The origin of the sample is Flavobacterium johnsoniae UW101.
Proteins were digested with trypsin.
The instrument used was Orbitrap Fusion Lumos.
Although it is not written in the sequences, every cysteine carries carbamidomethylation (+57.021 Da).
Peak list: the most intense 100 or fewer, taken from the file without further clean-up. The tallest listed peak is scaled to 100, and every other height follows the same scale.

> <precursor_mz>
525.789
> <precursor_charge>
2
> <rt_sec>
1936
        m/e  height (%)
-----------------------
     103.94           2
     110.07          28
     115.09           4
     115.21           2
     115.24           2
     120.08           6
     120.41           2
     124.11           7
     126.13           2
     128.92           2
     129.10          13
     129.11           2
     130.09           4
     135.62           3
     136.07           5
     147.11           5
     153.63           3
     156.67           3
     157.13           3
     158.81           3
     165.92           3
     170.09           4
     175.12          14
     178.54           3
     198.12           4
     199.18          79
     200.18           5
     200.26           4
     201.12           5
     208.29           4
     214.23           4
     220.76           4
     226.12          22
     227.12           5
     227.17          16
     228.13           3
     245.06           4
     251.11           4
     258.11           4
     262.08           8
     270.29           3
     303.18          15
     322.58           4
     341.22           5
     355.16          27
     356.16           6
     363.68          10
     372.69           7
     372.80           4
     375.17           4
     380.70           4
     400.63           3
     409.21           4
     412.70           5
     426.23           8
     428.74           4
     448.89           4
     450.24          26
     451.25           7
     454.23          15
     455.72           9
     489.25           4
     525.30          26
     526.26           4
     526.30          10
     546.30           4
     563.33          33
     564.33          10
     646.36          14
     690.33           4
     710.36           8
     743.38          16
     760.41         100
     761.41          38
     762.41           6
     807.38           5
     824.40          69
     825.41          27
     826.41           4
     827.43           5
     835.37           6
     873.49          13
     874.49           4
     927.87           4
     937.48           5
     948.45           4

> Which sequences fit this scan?
LINM[Oxidation]LFQR (very high, 99%)

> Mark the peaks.
mz,ion
120.08,imm F
175.12,y1
199.18,a2
200.18,a2 13C
227.17,b2
303.18,y2
341.22,b3
375.17,internal INM[Oxidation]
380.70,y6-CH4SO++
412.70,y6++
450.24,y3
451.25,y3 13C
546.30,y4-NH3
563.33,y4
564.33,y4 13C
646.36,y5-CH4SO
710.36,y5
760.41,y6-CH4SO
761.41,y6-CH4SO 13C
762.41,y6-CH4SO 13C2
807.38,y6-NH3
824.40,y6
825.41,y6 13C
826.41,y6 13C2
873.49,y7-CH4SO
874.49,y7-CH4SO 13C
937.48,y7

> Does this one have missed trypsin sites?
No missed cleavages.

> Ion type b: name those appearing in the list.
b2 and b3.

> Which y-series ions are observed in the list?
y1, y2, y3, y4, y5, y6 and y7.